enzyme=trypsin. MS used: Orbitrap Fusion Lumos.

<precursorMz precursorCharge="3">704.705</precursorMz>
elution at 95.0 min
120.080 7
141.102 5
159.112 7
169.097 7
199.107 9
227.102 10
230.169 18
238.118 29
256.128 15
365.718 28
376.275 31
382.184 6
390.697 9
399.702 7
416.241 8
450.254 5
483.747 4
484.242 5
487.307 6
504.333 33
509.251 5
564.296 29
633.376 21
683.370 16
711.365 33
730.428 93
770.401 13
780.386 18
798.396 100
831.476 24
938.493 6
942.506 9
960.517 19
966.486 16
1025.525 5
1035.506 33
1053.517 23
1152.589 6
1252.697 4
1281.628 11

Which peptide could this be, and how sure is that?
* [TMT6plex]-GYNFSPASVETPEQK[TMT6plex], 99%

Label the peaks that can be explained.
y1 = 376.275, y2 = 504.333, y3 = 633.376, y4 = 730.428, y4^2+ = 365.718, y5 = 831.476, y5^2+ = 416.241, y6 = 960.517, b2 = 450.254, b3 = 564.296, b4 = 711.365, b5 = 798.396, b7 = 966.486, b8 = 1053.517, b9 = 1152.589, b10 = 1281.628, y2-NH3 = 487.307, y6-H2O = 942.506, b5-H2O = 780.386, b8-H2O = 1035.506, a4 = 683.370, a5 = 770.401, a7 = 938.493, a8 = 1025.525, int PA-CO = 141.102, int PA = 169.097, int TP = 199.107, int PE = 227.102, int SPA-H2O = 238.118, int SPA = 256.128, int PASVE = 484.242, F immonium = 120.080, intact tag = 230.169

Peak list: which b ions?
b2, b3, b4, b5, b7, b8, b9 and b10.

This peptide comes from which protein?
Glutathione hydrolase (GGT1, A0ABI7Z0N0), residues 294 to 308.